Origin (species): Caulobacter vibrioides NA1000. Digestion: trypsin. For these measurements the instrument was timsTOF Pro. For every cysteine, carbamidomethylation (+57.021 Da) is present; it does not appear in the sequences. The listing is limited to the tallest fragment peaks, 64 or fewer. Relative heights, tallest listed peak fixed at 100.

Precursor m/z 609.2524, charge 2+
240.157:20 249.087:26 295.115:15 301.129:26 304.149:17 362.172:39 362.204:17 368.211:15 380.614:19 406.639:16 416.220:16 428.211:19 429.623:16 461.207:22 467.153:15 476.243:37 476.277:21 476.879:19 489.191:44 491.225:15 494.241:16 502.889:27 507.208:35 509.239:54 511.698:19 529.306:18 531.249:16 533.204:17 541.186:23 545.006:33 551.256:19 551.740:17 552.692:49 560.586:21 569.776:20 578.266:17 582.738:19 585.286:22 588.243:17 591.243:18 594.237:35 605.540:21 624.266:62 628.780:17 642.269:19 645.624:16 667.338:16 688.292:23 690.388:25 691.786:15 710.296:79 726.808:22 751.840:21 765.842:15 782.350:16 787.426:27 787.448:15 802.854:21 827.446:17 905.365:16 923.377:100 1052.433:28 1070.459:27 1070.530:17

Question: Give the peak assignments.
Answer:
mz,ion
249.087,b_2
362.172,b_3
362.204,internal TLF
489.191,y_4-H2O
491.225,b_4-H2O
507.208,y_4
509.239,b_4
594.237,y_5
624.266,b_5
905.365,b_8-H2O
923.377,b_8
1052.433,b_9-H2O

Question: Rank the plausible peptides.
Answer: M(ox)TLFDSPDFE
Reliability: high, 99%
Next best: -

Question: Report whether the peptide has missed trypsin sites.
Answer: There are none.